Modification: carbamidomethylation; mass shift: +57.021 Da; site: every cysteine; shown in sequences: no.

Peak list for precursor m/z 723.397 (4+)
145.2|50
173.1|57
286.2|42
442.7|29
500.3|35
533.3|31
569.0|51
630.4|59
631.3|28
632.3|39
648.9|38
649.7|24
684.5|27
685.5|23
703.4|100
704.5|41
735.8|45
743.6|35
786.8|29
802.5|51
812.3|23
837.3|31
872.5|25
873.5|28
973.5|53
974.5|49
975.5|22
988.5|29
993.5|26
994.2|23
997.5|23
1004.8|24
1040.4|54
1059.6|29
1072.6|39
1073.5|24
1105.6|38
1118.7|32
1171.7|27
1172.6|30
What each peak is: -
Best hit: unidentified
Measured neutral mass: 2889.559 Da

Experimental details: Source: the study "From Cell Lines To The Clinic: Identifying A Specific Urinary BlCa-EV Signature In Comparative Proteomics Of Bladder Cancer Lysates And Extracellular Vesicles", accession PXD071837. The sample was sourced from Homo sapiens. Enzyme: trypsin. The spectra come from Orbitrap Eclipse, and fragmentation was by HCD. Expect fragment mass errors of up to 0.5 m/z.